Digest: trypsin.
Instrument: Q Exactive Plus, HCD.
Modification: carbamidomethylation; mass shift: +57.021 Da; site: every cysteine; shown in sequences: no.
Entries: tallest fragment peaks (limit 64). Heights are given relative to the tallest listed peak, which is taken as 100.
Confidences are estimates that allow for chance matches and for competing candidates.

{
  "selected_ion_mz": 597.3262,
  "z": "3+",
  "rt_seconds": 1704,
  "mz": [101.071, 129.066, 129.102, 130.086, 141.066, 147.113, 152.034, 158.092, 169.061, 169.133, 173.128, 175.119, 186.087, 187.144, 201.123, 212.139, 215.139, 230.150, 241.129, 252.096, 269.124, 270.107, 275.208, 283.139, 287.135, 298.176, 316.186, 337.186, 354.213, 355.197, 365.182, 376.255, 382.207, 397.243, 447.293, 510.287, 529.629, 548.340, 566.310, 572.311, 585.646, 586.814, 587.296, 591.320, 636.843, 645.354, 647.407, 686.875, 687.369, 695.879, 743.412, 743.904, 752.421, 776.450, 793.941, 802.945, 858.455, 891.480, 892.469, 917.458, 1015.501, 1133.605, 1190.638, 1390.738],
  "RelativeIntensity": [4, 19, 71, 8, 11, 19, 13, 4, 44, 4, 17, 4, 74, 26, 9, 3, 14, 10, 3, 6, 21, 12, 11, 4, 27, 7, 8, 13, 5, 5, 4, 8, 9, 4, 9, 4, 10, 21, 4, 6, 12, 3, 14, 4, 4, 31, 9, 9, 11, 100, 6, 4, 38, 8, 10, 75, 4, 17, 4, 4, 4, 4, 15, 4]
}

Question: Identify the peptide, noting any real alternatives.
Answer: {"GQTITVGNKDEVTATKK": "secure"}

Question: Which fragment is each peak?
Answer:
m/z 101.071: Q immonium
m/z 129.102: y1-H2O
m/z 130.086: y1-NH3
m/z 147.113: y1
m/z 158.092: a2
m/z 169.061: b2-NH3
m/z 173.128: internal-TV-CO
m/z 186.087: b2
m/z 187.144: internal-TI-CO
m/z 201.123: internal-TV
m/z 212.139: internal-TK-H2O
m/z 215.139: internal-TI
m/z 230.150: internal-TK
m/z 269.124: b3-H2O
m/z 270.107: b3-NH3
m/z 275.208: y2
m/z 287.135: b3
m/z 298.176: internal-TIT-H2O
m/z 316.186: internal-TIT
m/z 376.255: y3
m/z 382.207: b4-H2O
m/z 447.293: y4
m/z 510.287: y9++
m/z 548.340: y5
m/z 586.814: y11-H2O++
m/z 591.320: precursor-H2O+++
m/z 636.843: y12-NH3++
m/z 645.354: y12++
m/z 647.407: y6
m/z 686.875: y13-H2O++
m/z 687.369: y13-NH3++
m/z 695.879: y13++
m/z 743.412: y14-H2O++
m/z 743.904: y14-NH3++
m/z 752.421: y14++
m/z 776.450: y7
m/z 793.941: y15-H2O++
m/z 802.945: y15++
m/z 858.455: y16-NH3++
m/z 891.480: y8
m/z 1133.605: y10
m/z 1190.638: y11

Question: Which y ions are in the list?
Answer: y1, y2, y3, y4, y5, y6, y7, y8, y9, y10, y11, y12, y13, y14 and y15.